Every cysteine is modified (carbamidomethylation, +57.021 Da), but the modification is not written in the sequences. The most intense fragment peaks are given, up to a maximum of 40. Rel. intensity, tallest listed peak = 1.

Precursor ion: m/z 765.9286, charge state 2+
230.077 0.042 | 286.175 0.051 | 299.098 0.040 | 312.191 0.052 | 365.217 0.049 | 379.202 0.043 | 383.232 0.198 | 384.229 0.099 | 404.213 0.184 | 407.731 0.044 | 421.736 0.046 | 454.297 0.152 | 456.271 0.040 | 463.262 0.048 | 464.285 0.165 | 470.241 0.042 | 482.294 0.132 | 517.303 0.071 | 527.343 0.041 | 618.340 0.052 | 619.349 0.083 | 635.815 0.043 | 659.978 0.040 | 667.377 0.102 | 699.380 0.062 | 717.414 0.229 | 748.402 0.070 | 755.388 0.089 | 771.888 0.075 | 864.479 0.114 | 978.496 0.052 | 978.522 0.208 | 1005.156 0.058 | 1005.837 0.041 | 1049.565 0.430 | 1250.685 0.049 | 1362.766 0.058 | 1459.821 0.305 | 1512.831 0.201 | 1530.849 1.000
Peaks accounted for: 286.175 [internal TLA]; 312.191 [internal PIT]; 365.217 [b4-18]; 383.232 [b4]; 404.213 [y4]; 464.285 [b5-18]; 482.294 [b5]; 517.303 [y5]; 618.340 [y6]; 667.377 [b7]; 717.414 [y7]; 864.479 [y8]; 978.522 [y9]; 1049.565 [y10]; 1362.766 [y13]; 1459.821 [y14]; 1530.849 [parent]
Call: APITVANFVTLAEGK
Conf.: 99%
Other candidates: none
Molecular formula: C70H115N17O21 | Error: -1.8 ppm | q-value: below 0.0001 | Observed mass: 1529.843 Da | Stretches of unproven order: I3-T4, A12-K15

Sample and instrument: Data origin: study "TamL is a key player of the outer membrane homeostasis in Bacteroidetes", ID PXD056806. Species of origin: Flavobacterium johnsoniae. Sample conditions: medium: CYE medium. Proteolysis: trypsin. Measurements were performed with timsTOF Pro as the instrument.